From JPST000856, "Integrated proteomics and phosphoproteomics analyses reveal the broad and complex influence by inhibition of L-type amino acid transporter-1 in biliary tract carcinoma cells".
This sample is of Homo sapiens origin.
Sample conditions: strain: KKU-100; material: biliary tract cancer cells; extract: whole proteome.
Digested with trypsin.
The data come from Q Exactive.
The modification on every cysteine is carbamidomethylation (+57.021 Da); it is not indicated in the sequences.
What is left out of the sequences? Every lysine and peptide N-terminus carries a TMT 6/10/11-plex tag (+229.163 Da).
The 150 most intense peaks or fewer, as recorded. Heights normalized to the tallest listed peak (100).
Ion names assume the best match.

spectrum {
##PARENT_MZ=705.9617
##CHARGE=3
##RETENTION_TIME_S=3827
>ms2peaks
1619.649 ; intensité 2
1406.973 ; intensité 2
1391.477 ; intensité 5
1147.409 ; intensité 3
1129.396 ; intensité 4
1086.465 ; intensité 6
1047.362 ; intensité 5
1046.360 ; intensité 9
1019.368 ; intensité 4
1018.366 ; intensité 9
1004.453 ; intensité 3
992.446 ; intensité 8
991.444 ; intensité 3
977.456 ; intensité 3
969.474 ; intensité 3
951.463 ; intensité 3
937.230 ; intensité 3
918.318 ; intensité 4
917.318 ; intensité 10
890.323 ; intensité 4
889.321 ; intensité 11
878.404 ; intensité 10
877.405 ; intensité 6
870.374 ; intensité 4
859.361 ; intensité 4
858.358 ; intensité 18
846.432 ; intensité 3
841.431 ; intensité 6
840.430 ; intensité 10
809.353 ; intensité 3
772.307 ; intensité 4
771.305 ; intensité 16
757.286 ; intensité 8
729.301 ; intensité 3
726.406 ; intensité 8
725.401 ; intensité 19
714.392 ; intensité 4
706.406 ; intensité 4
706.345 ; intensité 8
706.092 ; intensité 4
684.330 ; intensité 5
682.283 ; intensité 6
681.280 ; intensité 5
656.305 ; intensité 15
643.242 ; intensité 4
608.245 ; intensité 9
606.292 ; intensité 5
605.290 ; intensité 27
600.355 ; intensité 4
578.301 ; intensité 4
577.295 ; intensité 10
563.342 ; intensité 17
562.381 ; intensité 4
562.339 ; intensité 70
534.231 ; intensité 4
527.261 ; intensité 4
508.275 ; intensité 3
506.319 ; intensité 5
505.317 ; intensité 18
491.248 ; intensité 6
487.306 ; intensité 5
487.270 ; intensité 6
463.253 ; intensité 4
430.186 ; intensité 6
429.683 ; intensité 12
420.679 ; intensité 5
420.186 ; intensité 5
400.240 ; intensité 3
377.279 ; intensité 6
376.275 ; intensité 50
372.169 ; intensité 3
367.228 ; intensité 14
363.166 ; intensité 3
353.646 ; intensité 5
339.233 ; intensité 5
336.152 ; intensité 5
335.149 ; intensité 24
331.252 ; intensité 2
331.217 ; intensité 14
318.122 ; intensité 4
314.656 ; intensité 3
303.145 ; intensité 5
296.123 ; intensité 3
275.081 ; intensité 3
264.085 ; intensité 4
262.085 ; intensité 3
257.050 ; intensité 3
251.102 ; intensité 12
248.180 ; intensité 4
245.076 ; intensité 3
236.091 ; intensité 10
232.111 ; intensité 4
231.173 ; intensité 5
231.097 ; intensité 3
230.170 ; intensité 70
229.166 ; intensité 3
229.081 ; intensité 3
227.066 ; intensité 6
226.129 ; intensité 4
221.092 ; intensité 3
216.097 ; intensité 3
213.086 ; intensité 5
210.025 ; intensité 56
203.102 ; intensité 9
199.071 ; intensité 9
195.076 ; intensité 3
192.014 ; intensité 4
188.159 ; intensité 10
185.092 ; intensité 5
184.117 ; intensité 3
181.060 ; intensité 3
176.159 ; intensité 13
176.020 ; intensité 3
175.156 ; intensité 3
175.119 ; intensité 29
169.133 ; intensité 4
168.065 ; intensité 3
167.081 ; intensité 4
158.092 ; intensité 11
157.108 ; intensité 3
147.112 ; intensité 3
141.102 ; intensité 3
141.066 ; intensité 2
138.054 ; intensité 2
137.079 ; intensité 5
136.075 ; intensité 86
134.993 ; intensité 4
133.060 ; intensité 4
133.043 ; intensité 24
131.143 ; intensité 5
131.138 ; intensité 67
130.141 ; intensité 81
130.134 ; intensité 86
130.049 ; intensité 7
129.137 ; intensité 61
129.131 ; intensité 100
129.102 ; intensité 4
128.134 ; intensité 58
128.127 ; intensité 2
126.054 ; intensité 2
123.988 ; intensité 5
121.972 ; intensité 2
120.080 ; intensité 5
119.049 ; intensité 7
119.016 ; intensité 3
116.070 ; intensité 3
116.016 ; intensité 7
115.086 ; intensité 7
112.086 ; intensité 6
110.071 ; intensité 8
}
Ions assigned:
110.07 → imm(H)
112.09 → imm(R-NH3)
128.13 → tag reporter
128.13 → tag reporter
129.13 → tag reporter
129.14 → tag reporter
130.13 → tag reporter
130.14 → tag reporter
131.14 → tag reporter
131.14 → tag reporter
133.04 → imm(C(cam))
136.08 → imm(Y)
137.08 → imm(Y) 13C
157.11 → y1-H2O
158.09 → y1-NH3
175.12 → y1
184.12 → b1^2
230.17 → tag ion
231.17 → tag ion 13C
318.12 → y2-NH3
335.15 → y2
336.15 → y2 13C
339.23 → a1
363.17 → b4-H2O^2
367.23 → b1
372.17 → b4^2
420.68 → b5-H2O^2
429.68 → b5^2
430.19 → b5^2 13C
527.26 → b2
608.25 → y5
656.31 → b3
771.31 → y6
772.31 → y6 13C
858.36 → b5
859.36 → b5 13C
870.37 → y7
1086.47 → b7
Peptide call: HCESDLDCVYGTDCR
Estimated confidence: 99%
Calculated mass: 2114.8659 Da | Bond coverage: 11 of 14 | Taxon: Homo sapiens | Residues whose order the peaks leave open: L6-D7, G11-D13